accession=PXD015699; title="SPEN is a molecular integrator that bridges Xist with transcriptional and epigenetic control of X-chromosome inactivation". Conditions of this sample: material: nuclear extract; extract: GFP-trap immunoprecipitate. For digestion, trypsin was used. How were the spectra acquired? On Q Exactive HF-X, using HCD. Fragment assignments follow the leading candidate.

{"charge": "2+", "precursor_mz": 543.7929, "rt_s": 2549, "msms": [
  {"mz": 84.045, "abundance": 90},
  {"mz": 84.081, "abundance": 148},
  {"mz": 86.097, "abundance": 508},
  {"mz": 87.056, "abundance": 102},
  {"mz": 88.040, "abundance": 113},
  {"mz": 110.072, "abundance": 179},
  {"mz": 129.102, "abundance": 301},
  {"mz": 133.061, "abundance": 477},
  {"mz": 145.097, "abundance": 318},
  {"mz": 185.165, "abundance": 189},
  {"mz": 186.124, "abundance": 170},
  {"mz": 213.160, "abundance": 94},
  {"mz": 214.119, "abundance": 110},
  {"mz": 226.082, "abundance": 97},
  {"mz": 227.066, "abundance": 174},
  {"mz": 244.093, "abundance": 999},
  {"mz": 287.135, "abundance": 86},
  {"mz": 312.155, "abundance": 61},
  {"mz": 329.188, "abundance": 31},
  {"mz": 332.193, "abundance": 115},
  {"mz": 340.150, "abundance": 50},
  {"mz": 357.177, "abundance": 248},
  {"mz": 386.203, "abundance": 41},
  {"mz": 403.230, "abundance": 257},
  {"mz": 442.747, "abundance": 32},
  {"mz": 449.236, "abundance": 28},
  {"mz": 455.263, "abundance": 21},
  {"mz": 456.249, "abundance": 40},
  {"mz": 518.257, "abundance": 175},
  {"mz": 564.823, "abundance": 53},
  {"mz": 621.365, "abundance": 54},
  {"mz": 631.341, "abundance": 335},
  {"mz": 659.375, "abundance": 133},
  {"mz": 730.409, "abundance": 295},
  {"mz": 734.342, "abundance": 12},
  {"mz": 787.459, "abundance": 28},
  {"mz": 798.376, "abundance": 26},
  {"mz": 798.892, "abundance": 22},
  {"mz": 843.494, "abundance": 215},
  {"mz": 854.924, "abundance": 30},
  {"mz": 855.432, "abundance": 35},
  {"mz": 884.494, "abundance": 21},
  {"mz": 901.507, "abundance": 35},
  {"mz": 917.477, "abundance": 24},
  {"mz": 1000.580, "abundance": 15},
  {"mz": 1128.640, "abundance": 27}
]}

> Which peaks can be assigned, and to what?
[(332.193, "y3 +GQK"), (403.230, "y4 +A"), (518.257, "y5 +D"), (631.341, "y6 +I"), (730.409, "y7 +V"), (843.494, "y8 +L"), (244.093, "b2 +DQ"), (357.177, "b3 +L"), (456.249, "b4 +V"), (129.102, "y1-H2O"), (386.203, "y4-NH3"), (226.082, "b2-H2O"), (227.066, "b2-NH3"), (340.150, "b3-NH3"), (88.040, "a1"), (185.165, "int. LV-CO"), (213.160, "int. LV"), (84.045, "immonium Q-NH3"), (84.081, "immonium K-NH3"), (86.097, "immonium L/I")]

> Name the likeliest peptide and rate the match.
  DQLVIDAGQK | 0.99
Probable co-eluting peptide: TANVLGAVNKPLSSAGK (3+), giving b3 287.135, y5 449.236, y7 659.375, y9 901.507, y10 1000.580, y12 1128.640